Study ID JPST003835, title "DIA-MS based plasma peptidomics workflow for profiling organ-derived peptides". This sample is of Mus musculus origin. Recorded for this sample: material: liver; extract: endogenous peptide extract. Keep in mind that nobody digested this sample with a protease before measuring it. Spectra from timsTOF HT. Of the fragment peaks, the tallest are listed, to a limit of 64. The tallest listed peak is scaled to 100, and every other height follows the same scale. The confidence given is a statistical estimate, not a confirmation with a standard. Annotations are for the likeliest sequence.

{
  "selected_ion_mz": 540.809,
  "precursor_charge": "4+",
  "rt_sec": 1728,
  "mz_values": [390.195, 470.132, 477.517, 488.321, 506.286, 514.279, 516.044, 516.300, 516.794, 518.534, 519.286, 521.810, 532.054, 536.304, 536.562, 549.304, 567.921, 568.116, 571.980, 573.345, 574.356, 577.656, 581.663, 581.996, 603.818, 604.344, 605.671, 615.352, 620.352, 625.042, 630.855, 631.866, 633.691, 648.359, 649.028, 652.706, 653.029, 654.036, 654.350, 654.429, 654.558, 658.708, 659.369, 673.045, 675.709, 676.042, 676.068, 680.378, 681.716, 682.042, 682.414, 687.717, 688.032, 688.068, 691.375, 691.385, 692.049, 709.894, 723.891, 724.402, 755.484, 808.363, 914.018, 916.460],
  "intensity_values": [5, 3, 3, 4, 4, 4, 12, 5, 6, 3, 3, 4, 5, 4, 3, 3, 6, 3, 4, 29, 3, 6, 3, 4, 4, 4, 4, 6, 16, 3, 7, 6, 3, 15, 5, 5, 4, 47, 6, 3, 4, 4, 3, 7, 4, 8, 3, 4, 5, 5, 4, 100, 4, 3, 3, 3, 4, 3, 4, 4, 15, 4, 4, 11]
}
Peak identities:
687.717 → y17³⁺
654.036 → y16³⁺
573.345 → y10²⁺
620.352 → y15³⁺
755.484 → y7
516.044 → y17⁴⁺
630.855 → y11²⁺
577.656 → y14³⁺
488.321 → y4
723.891 → y12²⁺
536.304 → p-H2O⁴⁺
Ranking:
1. VTTKRQWDFSRPGIRLLS (99%)
PTMs: none
Intensity explained: 50%
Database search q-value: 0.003
Measured neutral mass: 2159.207 Da
Stretches of unproven order: R5-Q6, F9-R11, P12-I14, R15-S18